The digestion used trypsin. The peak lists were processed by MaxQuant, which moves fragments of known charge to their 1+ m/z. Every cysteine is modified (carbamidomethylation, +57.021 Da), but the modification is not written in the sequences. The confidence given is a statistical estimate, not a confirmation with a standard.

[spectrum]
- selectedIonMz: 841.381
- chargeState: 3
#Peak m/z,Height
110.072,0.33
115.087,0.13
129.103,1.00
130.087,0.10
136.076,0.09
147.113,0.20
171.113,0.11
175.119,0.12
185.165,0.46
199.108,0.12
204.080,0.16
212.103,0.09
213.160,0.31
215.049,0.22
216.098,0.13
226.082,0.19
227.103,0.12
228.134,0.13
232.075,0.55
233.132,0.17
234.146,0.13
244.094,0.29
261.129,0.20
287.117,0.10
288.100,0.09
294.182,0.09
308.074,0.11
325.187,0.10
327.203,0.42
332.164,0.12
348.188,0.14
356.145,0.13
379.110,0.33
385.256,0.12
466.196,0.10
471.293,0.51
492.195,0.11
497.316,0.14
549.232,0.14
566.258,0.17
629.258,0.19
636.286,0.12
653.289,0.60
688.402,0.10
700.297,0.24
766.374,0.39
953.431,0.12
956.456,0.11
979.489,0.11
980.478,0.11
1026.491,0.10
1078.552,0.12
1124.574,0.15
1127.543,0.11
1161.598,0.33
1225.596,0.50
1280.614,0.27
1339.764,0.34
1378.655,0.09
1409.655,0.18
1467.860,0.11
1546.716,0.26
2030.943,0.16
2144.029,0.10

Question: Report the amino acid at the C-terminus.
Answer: Lysine, i.e. K.

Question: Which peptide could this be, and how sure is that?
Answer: ACM(+15.99)LAVENAHESDVNVISW(+31.99)NSK, 90%

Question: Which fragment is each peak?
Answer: [(129.10, "y1-18"), (653.29, "y5"), (232.08, "b2"), (327.20, "internal NVI"), (766.37, "y6"), (110.07, "imm(H)"), (379.11, "b3"), (1280.61, "y11"), (1546.72, "y13"), (147.11, "y1"), (1409.66, "y12"), (566.26, "y4"), (2030.94, "y18"), (204.08, "a2"), (549.23, "y4-17"), (348.19, "y3"), (234.15, "y2"), (1078.55, "y9"), (332.16, "internal M(+15.99)LA"), (979.49, "y8"), (492.20, "b4"), (2144.03, "y19"), (130.09, "y1-17")]

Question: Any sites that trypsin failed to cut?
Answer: Missed sites: 0.

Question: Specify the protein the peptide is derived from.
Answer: Glutamate-rich WD repeat-containing protein 1 (LOC118272606, A0A2H1WZA0, Spodoptera frugiperda), residues 300 to 321.

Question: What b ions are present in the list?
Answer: b2, b3 and b4.